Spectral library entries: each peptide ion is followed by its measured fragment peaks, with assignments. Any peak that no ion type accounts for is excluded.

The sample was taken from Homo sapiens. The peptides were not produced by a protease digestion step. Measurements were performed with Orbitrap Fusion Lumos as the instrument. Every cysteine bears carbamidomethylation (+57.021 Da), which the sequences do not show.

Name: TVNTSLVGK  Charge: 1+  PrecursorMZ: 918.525
129.102 , 12 [y1-H2O]
147.112 , 8 [y1]
173.128 , 31 [a2]
186.123 , 17 [y2-H2O]
198.087 , 17 [int(NT-H2O)]
201.123 , 42 [b2]
204.134 , 45 [y2]
216.098 , 56 [int(NT)]
303.202 , 71 [y3]
315.165 , 53 [b3]
398.202 , 67 [b4-H2O]
401.237 , 23 [int(TSLV)]
416.214 , 31 [b4]
416.286 , 42 [y4]
485.235 , 91 [b5-H2O]
503.244 , 21 [b5]
503.317 , 34 [y5]
598.319 , 100 [b6-H2O]
604.365 , 21 [y6]
616.330 , 25 [b6]
697.388 , 22 [b7-H2O]
718.410 , 38 [y7]
900.512 , 32 [p-H2O]
Match probability: 99%